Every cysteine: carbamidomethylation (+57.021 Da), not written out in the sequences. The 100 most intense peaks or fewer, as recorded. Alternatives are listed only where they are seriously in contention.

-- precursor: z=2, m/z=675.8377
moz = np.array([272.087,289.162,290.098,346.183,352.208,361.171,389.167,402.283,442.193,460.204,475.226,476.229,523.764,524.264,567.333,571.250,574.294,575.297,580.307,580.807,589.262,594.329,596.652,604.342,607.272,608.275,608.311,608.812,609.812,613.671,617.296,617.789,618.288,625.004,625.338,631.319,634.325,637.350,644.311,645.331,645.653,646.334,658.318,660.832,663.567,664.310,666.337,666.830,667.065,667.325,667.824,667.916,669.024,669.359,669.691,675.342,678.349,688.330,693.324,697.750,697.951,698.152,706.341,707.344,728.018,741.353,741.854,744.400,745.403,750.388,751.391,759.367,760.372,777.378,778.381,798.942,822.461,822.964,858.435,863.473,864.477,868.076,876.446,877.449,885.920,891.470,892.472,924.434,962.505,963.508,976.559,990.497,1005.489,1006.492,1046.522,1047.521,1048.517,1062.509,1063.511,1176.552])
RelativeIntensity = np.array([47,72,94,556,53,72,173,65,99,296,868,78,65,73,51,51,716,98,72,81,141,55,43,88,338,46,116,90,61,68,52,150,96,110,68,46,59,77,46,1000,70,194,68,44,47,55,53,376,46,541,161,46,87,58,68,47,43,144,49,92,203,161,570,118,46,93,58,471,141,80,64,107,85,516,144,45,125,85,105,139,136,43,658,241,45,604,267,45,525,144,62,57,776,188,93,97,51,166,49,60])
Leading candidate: SSDVAFVAVEGNR, 99%
Elemental formula: C57H91N17O21 | Precursor mass error: +2.4 ppm | Explained intensity: 74% | Bond coverage: 10 of 12 | Measured neutral mass: 1349.661 Da
Identified fragments: 289.162: y2 | 346.183: y3 | 475.226: y4 | 574.294: y5 | 645.331: y6 | 744.400: y7 | 891.470: y8 | 962.505: y9 | 290.098: b3 | 389.167: b4 | 460.204: b5 | 607.272: b6 | 706.341: b7 | 777.378: b8 | 876.446: b9 | 1005.489: b10 | 1062.509: b11 | 1176.552: b12 | 272.087: b3-H2O | 442.193: b5-H2O | 589.262: b6-H2O | 688.330: b7-H2O | 759.367: b8-H2O | 858.435: b9-H2O | 361.171: a4 | 678.349: a7 | 666.830: precursor-H2O++ | 667.325: precursor-NH3++ | 476.229: y4 isotope | 575.297: y5 isotope | 608.275: b6 isotope | 646.334: y6 isotope | 667.824: precursor-NH3++ isotope | 707.344: b7 isotope | 745.403: y7 isotope | 760.372: b8-H2O isotope | 778.381: b8 isotope | 877.449: b9 isotope | 892.472: y8 isotope | 963.508: y9 isotope | 1006.492: b10 isotope | 1063.511: b11 isotope

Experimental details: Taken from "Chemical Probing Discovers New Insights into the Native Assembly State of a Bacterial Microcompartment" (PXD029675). The sample derives from Salmonella enterica subsp. enterica serovar Typhimurium str. LT2. Experimental condition: strain: LT2; treatment: DSSO cross-linker. The sample was digested using trypsin. The instrument was Orbitrap Fusion Lumos, and the fragmentation method was CID.